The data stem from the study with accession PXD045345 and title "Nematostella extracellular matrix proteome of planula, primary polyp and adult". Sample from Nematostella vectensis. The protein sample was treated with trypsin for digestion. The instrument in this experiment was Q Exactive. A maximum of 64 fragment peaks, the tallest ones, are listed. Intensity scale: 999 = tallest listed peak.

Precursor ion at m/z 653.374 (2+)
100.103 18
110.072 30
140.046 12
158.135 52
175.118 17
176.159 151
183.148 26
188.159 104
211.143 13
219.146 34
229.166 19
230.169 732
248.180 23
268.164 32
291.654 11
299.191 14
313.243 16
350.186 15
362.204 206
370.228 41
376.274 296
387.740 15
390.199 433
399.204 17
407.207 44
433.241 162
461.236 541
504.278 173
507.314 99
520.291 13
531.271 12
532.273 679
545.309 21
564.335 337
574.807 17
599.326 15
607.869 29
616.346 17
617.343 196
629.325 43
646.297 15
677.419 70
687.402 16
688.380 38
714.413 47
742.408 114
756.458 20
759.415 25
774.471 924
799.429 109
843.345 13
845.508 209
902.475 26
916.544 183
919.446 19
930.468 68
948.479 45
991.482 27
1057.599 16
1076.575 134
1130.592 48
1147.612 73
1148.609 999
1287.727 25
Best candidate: (tmt)-C(cam)AAPLGMK(tmt)
Certainty: confident
Other contenders: none
Modifications: a TMT 6/10/11-plex tag on the N-terminus, carbamidomethylation on C1 and a TMT 6/10/11-plex tag on K8; Calculated monoisotopic mass: 1304.7350 Da; Bonds covered: 7 of 7; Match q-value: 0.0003; From protein: F5/8 type C domain-containing protein (NEMVEDRAFT_v1g105476, A7S5M8); Species: Nematostella vectensis; Observed mass: 1304.733 Da; Residues the ladder does not order: none
Annotation:
ion	m/z
y1	376.274
y2	507.314
y3	564.335
y4	677.419
y5	774.471
y5(2+)	387.740
y6	845.508
y7	916.544
b1	390.199
b2	461.236
b3	532.273
b4	629.325
b5	742.408
b6	799.429
b7	930.468
a1	362.204
a2	433.241
a3	504.278
a5	714.413
a7	902.475
internal-PL-28	183.148
internal-PL	211.143
internal-PLG	268.164
internal-PLGM	399.204
intact tag	230.169